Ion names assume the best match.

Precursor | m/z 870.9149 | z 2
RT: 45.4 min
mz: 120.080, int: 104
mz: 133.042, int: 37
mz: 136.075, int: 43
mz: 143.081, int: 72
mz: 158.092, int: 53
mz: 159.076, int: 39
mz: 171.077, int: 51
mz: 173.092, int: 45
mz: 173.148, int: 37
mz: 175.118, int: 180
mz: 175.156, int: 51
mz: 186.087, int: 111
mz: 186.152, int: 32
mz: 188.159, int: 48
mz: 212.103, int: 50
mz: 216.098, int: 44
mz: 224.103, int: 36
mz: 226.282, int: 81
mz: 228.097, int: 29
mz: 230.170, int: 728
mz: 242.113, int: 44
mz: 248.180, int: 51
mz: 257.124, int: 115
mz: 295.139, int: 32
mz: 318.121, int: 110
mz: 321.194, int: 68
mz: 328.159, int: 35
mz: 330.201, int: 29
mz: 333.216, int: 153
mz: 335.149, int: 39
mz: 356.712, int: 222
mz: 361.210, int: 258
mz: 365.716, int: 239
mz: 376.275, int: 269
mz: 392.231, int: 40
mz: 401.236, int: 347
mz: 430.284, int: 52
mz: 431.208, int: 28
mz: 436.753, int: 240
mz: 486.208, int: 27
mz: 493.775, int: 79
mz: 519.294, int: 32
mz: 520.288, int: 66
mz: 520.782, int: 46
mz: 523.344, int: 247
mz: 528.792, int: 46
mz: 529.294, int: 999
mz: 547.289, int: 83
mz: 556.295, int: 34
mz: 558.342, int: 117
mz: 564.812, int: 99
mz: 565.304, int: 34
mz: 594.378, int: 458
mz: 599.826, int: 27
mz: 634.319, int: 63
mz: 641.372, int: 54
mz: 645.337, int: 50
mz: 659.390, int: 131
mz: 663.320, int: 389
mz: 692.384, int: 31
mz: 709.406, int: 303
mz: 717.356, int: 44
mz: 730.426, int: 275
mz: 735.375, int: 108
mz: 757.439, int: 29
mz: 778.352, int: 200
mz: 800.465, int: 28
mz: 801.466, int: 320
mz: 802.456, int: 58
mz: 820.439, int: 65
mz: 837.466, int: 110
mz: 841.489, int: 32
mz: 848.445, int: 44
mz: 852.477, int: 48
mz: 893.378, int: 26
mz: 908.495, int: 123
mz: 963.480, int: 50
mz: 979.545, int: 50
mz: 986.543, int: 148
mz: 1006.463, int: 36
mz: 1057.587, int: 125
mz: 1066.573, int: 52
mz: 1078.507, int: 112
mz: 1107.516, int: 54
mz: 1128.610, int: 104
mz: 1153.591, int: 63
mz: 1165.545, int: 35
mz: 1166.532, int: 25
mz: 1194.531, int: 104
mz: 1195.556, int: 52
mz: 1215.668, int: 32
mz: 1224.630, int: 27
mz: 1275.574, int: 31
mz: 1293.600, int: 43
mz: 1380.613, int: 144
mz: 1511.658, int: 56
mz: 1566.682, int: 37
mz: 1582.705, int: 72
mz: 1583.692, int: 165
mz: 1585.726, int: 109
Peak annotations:
* 133.042 = imm C(cam)
* 158.092 = y1-NH3+
* 175.118 = y1+
* 230.170 = cleaved tag
* 318.121 = y2-NH3+
* 333.216 = a1+
* 335.149 = y2+
* 361.210 = b1+
* 431.208 = y3-NH3+
* 519.294 = a2+
* 547.289 = b2+
* 634.319 = b3+
* 663.320 = y5+
* 717.356 = b4-H2O+
* 735.375 = b4+
* 778.352 = y6+
* 848.445 = b5+
* 893.378 = y7+
* 963.480 = b6+
* 1006.463 = y8+
* 1078.507 = b7+
* 1107.516 = y9+
* 1165.545 = b8+
* 1194.531 = y10+
* 1275.574 = b9-H2O+
* 1293.600 = b9+
* 1380.613 = y11+
* 1566.682 = b11+
Assignment: [TMT6plex]-MWSTIDDSQIC[Carbamidomethyl]R, 99%
Formula: C70[13C]4H118N19[15N]O24S2
Calculated monoisotopic mass: 1739.8174 Da
Precursor error: -1.2 ppm
Backbone bonds with an ion: 11 of 11
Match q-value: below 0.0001
Protein's organism: Homo sapiens
Neutral mass: 1739.815 Da
Residues the ladder does not order: none

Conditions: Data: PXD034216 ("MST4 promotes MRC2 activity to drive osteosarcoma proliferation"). Taxonomy: Homo sapiens. Conditions of this sample: strain: SaOS-2; material: osteosarcoma cells; tmt mix: MST4 overexpression and empty vector control, three replicates each. Digestion of the proteins employed trypsin. Note that the data were acquired on Orbitrap Fusion with HCD fragmentation.